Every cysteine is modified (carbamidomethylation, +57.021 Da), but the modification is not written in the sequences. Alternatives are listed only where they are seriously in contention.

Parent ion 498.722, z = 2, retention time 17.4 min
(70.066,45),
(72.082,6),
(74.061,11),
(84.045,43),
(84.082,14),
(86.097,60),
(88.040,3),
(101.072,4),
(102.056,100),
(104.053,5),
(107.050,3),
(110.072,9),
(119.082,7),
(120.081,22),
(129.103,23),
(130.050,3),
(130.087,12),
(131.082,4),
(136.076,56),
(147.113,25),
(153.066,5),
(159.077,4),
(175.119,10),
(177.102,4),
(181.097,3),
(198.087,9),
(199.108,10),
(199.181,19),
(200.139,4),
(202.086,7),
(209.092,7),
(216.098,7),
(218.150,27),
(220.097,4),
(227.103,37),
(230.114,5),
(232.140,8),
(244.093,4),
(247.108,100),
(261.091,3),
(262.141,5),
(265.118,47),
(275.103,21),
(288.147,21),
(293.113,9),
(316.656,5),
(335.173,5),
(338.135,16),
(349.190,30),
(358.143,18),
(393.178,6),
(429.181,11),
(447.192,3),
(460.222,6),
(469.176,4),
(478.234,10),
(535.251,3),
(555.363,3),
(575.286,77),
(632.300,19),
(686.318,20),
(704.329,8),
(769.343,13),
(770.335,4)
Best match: EYEPEMAK
Chance of being right: 99%
Other possibilities: none in contention
PTMs: none
Theoretical neutral mass: 995.4270 Da
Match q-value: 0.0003
Measured neutral mass: 995.429 Da
Peak annotations: immonium P at 70.066, immonium E-18 at 84.045, immonium K-17 at 84.082, a1 at 102.056, immonium M at 104.053, y1-18 at 129.103, y1-17 at 130.087, immonium Y at 136.076, y1 at 147.113, internal EP-28 at 199.108, y2-18 at 200.139, internal EP-18 at 209.092, y2 at 218.150, internal EP at 227.103, internal EM at 261.091, a2 at 265.118, b2-18 at 275.103, y5^2+ at 288.147, b2 at 293.113, y3 at 349.190, internal PEM at 358.143, internal PEMA at 429.181, y4-18 at 460.222, y4 at 478.234, y5 at 575.286, y6-18 at 686.318, y6 at 704.329

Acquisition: The digesting enzyme was trypsin. Fragmentation was carried out by HCD.